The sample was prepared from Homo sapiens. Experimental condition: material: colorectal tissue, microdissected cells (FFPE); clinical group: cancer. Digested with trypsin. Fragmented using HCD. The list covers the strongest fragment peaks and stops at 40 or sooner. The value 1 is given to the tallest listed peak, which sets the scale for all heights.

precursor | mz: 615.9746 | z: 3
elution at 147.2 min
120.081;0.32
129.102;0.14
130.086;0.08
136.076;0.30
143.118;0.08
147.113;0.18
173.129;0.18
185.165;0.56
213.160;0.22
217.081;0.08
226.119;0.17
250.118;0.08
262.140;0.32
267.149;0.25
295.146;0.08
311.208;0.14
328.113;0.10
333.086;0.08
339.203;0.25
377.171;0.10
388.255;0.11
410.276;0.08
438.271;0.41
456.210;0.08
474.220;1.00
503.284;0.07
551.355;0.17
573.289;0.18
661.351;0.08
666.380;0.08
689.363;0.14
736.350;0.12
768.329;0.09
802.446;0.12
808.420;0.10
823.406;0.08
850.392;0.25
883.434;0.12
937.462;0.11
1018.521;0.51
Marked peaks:
y4	474.22
internal IV-CO	185.17
b5	438.27
y2	262.14
Imm-Y	136.08
b4	339.20
y7	850.39
internal IV	213.16
y1	147.11
y5	573.29
b6	551.36
b3	226.12
a4	311.21
y1-H2O	129.10
b9	883.43
y6	736.35
internal PDD	328.11
y1-NH3	130.09
internal DC(cam)G	333.09
y4-H2O	456.21
a5	410.28
b7	666.38
Potential peptides: {"PGAIVIDC(cam)GINYVPDDK": "99%"}
Modifications: carbamidomethylation on C8
Calculated mass: 1844.8979 Da
Precursor mass error: +2.2 ppm